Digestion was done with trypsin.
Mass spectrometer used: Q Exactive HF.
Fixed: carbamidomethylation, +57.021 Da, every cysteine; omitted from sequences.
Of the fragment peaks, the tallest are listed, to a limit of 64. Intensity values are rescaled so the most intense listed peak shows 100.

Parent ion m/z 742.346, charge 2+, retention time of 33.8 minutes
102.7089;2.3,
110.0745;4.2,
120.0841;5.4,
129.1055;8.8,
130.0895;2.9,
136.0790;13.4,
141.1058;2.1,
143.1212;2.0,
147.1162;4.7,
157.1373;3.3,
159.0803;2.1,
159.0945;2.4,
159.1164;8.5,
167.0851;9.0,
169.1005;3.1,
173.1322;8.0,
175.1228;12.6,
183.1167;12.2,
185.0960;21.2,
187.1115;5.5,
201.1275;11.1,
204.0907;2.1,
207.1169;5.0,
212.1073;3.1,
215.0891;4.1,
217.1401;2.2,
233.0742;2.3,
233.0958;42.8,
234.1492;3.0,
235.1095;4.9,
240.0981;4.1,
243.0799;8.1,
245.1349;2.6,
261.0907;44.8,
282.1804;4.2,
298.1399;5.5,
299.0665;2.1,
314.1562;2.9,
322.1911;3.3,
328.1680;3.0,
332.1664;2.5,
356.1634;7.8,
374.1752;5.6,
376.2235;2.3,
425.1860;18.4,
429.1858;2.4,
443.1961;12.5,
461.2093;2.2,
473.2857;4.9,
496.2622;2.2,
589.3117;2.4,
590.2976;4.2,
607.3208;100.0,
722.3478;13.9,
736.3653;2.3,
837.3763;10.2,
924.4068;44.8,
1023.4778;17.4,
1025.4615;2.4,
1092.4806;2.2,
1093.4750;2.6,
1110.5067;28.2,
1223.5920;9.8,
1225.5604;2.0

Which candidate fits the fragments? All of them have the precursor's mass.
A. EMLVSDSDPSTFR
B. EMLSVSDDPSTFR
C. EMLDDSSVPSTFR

Answer: B, EMLSVSDDPSTFR.

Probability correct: 0.99
Fragment ions:
a2	233.0958
b2-H2O	243.0799
b2	261.0907
internal MLS-H2O	314.1562
y2	322.1911
internal MLS	332.1664
b3-H2O	356.1634
b3	374.1752
b4-H2O	443.1961
b4	461.2093
y5-H2O	589.3117
y5-NH3	590.2976
y5	607.3208
y6	722.3478
y7	837.3763
y8	924.4068
y9	1023.4778
y10-NH3	1093.4750
y10	1110.5067
y11	1223.5920